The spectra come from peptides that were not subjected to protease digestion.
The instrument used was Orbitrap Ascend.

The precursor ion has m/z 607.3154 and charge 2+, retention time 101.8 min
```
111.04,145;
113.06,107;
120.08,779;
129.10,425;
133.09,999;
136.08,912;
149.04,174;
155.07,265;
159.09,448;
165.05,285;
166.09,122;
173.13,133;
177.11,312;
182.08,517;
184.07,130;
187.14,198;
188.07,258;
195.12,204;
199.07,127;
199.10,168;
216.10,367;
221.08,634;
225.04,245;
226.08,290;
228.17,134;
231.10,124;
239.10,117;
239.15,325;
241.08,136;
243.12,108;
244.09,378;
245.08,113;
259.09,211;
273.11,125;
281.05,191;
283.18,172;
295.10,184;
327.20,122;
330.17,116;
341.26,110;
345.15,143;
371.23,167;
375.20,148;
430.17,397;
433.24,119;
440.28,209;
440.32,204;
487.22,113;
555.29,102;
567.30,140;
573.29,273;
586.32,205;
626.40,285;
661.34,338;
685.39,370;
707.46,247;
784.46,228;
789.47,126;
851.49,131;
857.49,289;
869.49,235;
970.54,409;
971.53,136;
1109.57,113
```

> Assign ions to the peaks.
- immonium Y, 136.08
- immonium W, 159.09
- y1, 182.08
- a2, 216.10
- b2-H2O, 226.08
- b2, 244.09
- int. VKL, 341.26
- y2, 345.15
- b3, 430.17
- int. VVKL, 440.32
- y4, 586.32
- y5, 685.39
- y6, 784.46
- b7-H2O, 851.49
- b7, 869.49
- y7, 970.54

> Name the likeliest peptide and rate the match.
1. NEWVVKLYY [0.99]

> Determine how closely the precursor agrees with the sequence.
m/z (calc) = 607.3162; error = -1.4 ppm.

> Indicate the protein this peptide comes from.
Serine/threonine-protein kinase LATS2 (LATS2, Q9NRM7), residues 725 to 733.

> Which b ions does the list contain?
b2, b3 and b7.

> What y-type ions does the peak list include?
y1, y2, y4, y5, y6 and y7.